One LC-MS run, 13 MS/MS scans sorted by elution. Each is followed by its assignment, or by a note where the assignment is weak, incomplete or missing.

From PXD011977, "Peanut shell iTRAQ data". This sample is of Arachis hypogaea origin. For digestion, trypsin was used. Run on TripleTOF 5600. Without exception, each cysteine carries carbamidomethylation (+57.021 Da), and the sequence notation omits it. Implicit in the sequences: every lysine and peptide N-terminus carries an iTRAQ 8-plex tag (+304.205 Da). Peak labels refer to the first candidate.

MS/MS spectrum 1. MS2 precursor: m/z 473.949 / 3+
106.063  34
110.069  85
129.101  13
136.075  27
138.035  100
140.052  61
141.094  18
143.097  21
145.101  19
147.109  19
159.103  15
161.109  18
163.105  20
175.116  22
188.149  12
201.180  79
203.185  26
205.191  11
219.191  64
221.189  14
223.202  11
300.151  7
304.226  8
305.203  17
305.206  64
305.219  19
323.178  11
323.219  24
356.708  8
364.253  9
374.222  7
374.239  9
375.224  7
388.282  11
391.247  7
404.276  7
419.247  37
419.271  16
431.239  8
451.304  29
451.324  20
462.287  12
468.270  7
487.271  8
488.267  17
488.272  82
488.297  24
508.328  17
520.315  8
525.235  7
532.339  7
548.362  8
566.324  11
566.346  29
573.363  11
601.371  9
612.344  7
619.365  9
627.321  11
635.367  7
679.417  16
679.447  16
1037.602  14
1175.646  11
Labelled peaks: y1 (175.116); y4 (601.371); b4 (619.365); b7²⁺ (488.297); b8²⁺ (566.346); a1 (364.253); prec-NH3³⁺ (468.270)
Top candidate: SGVAISRRNR
Est. probability: 0.40

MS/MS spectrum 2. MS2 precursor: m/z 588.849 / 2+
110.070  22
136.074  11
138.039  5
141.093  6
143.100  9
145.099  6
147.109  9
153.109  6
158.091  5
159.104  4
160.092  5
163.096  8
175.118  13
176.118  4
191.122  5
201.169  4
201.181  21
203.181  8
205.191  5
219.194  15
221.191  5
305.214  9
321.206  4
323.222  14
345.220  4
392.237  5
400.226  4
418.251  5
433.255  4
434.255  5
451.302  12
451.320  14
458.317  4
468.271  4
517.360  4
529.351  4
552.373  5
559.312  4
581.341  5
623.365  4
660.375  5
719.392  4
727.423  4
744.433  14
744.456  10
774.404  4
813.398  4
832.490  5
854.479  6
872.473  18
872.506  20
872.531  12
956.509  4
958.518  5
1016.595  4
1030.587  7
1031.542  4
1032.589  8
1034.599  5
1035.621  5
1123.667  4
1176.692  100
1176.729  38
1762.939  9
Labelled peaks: y1 (175.118); y3 (345.220); y4 (458.317); y5 (529.351); y8 (744.433); b5 (719.392); b6 (832.490); y1-NH3 (158.091); y8-NH3 (727.423); b3-H2O (559.312); b7-NH3 (872.473); prec (1176.692); tag ion (305.214)
Top candidate: QGSAAIGLR
Est. probability: 0.90
Formula: C43[13C]7H89N16[15N]O15
Calculated mass: 1175.6929 Da
Protein's organism: Arachis hypogaea

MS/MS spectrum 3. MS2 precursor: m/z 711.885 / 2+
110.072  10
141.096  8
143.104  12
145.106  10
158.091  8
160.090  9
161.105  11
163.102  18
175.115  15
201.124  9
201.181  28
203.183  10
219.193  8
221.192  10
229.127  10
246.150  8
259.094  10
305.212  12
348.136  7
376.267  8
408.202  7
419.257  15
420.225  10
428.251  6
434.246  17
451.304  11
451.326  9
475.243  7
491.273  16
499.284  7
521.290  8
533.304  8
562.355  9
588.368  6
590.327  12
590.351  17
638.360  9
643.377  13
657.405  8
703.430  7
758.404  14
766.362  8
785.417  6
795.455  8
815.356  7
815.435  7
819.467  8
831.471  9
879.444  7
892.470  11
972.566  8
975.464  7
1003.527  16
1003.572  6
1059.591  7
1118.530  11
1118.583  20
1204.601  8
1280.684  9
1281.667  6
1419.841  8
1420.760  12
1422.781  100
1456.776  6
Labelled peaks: y1 (175.115); y2 (246.150); y6 (657.405); y9 (1003.527); b2 (521.290); b4 (766.362); b5 (879.444); y1-NH3 (158.091); y2-NH3 (229.127); b6-H2O (975.464); tag ion (305.212)
Top candidate: DTMNINALAR
Est. probability: 0.90
Formula: C52[13C]7H103N18[15N]O19S
Calculated mass: 1421.7604 Da

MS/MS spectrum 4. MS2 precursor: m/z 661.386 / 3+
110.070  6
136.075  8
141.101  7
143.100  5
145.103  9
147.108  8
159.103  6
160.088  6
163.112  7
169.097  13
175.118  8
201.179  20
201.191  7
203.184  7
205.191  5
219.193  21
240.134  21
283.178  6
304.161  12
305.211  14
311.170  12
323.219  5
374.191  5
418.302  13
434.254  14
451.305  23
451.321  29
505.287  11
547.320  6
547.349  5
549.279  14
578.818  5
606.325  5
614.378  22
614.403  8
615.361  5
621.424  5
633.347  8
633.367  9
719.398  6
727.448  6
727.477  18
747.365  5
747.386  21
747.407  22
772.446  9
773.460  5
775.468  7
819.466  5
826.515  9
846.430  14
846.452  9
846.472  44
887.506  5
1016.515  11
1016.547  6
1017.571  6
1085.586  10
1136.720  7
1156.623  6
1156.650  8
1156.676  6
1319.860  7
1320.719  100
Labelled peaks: y1 (451.321); y2 (614.378); y3 (727.477); y8 (1136.720); b1 (434.254); b2 (505.287); b3 (633.347); b4 (747.386); b5 (846.472); b8 (1085.586); b9 (1156.623); a4 (719.398); internal-PAA (240.134); internal-NVP (311.170); immonium Y (136.075); tag ion (305.211)
Top candidate: EAQNVPAAAVLYK
Est. probability: 0.99
Formula: C76[13C]14H148N22[15N]2O25
Calculated mass: 1981.1458 Da

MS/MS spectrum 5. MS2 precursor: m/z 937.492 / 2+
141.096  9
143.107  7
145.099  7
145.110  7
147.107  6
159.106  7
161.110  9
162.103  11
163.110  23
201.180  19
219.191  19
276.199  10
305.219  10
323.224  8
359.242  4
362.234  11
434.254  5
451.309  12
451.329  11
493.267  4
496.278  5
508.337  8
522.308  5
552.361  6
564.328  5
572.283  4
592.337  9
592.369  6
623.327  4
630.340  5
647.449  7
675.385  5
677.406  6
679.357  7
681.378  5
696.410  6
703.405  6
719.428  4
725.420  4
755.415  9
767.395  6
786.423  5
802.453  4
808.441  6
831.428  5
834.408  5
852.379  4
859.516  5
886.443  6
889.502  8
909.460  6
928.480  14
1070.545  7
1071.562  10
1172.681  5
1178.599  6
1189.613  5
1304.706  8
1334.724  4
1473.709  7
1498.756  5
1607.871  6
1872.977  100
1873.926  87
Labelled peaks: y1 (451.309); y2 (508.337); y4 (696.410); b1 (362.234); b2 (493.267); b3 (592.337); b4 (755.415); b5 (886.443); y3-NH3 (592.369); prec-H2O²⁺ (928.480)
Top candidate: GMVYMEYSTGK
Est. probability: 0.80

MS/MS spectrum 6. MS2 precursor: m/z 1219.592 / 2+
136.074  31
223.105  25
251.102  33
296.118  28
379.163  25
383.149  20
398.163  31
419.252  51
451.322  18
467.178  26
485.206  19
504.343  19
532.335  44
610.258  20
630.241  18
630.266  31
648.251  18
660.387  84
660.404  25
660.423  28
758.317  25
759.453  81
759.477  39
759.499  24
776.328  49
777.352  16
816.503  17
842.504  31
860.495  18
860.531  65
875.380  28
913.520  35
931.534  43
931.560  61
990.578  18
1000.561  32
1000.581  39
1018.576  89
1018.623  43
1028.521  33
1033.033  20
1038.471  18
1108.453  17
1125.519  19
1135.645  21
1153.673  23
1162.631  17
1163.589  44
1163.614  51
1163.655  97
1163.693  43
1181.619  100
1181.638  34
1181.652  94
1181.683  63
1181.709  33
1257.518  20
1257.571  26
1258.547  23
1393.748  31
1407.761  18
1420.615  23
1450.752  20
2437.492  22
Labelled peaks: no assignments
Top candidate: not identified

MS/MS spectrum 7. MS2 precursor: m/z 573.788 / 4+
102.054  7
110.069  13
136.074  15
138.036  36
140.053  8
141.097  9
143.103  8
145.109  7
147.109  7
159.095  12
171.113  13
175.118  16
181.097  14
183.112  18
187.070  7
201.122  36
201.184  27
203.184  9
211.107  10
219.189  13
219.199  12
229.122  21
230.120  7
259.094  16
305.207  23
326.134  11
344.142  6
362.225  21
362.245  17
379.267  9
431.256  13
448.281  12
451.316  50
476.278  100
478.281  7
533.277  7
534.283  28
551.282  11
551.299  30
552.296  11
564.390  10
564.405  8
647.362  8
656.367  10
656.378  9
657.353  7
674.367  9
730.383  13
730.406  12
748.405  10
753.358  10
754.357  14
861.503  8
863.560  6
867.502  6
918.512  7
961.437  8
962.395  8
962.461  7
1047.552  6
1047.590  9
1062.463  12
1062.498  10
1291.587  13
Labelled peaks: no assignments
Top candidate: no reliable match

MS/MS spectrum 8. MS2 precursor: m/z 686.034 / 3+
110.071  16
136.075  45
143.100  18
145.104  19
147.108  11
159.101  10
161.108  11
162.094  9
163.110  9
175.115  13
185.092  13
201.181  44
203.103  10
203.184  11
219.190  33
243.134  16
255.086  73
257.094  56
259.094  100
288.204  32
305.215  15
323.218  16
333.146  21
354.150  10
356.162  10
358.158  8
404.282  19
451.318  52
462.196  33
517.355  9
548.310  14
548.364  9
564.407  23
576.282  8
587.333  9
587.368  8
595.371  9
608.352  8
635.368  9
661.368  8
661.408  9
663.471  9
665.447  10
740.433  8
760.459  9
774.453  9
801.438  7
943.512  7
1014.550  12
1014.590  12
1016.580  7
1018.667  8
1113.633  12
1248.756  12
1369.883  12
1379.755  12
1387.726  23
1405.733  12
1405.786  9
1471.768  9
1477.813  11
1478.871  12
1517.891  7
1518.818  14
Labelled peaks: y1 (175.115); y2 (288.204); y7 (801.438); b2 (548.310); b3 (661.408); b4 (760.459); immonium H (110.071)
Top candidate: WGLVEGGHDVDIADLR
Est. probability: 0.30

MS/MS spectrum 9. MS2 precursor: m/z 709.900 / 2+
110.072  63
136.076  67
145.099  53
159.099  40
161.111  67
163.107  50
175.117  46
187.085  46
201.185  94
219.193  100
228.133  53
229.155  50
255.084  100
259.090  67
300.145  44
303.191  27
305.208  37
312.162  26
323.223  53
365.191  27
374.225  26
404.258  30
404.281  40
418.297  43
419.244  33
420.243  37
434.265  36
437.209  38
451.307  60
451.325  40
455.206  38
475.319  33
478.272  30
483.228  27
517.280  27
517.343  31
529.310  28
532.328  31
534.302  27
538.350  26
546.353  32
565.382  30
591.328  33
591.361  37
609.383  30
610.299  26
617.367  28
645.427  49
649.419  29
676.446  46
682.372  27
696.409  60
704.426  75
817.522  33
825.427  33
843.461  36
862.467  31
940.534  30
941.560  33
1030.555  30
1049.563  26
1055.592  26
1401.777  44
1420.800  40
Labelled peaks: no assignments
Top candidate: unidentified

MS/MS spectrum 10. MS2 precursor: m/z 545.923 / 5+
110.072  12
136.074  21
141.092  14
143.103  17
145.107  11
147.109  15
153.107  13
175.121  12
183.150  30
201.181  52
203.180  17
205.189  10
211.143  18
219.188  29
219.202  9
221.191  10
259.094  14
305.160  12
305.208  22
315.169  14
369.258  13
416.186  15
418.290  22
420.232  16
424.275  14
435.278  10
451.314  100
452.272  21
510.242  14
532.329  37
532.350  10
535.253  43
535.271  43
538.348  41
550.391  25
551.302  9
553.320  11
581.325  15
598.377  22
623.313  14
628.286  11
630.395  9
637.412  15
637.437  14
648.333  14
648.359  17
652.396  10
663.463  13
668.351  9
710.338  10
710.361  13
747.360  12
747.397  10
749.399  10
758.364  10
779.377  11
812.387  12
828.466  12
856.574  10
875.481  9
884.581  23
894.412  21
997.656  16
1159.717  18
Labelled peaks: y1 (451.314); y2 (538.348); y3 (637.412); y5²⁺ (424.275); b1 (418.290); b3 (532.350); y14-NH3²⁺ (875.481); b6-H2O (828.466); immonium H (110.072); tag ion (305.208)
Top candidate: LGGLNSLLGVEHSPSIPIVSK
Est. probability: 0.90
Formula: C109[13C]14H209N31[15N]2O35
Calculated mass: 2724.5999 Da
Protein's organism: Arachis hypogaea

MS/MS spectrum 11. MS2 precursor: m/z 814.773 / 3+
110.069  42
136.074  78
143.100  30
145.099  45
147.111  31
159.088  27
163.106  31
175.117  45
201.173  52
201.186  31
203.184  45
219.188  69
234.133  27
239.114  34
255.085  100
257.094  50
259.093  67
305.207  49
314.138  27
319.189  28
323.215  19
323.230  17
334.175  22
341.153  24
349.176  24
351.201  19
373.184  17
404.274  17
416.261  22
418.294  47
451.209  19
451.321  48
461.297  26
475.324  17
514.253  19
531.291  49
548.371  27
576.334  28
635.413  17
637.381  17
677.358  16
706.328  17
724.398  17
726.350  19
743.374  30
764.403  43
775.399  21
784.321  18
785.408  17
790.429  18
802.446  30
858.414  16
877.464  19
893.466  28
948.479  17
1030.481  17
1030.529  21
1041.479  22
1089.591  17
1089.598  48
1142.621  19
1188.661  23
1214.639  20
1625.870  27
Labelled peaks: no assignments
Top candidate: not identified

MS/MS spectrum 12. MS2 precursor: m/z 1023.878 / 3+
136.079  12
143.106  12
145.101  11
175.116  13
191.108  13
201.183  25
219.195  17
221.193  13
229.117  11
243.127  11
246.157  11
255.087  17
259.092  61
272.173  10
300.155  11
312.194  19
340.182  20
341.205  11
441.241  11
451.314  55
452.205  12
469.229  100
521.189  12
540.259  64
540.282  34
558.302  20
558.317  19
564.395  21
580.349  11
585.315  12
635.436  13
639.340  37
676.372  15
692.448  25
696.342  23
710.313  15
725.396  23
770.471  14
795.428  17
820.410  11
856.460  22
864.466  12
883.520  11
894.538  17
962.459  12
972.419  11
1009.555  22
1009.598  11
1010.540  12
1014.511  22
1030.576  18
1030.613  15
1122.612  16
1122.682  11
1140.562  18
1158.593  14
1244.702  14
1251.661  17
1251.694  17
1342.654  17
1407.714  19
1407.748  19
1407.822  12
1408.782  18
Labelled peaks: y1 (451.314); y2 (564.395); y3 (635.436); y7 (1009.598); b19-H2O²⁺ (1158.593)
Top candidate: VTMAETGTCHVLARTQSDATALK
Est. probability: 0.60

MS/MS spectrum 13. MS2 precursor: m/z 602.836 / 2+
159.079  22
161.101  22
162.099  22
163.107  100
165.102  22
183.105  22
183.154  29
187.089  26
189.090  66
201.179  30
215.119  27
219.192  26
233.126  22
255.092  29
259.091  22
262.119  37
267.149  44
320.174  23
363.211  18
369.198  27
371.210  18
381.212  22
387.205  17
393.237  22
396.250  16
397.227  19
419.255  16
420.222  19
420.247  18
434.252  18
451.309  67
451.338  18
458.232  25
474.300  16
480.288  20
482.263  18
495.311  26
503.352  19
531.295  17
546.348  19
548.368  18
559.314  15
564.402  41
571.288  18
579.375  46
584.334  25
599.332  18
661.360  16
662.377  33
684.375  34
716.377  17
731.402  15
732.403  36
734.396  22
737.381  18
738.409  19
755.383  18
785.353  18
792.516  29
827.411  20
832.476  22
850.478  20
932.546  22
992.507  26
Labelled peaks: no assignments
Top candidate: no reliable match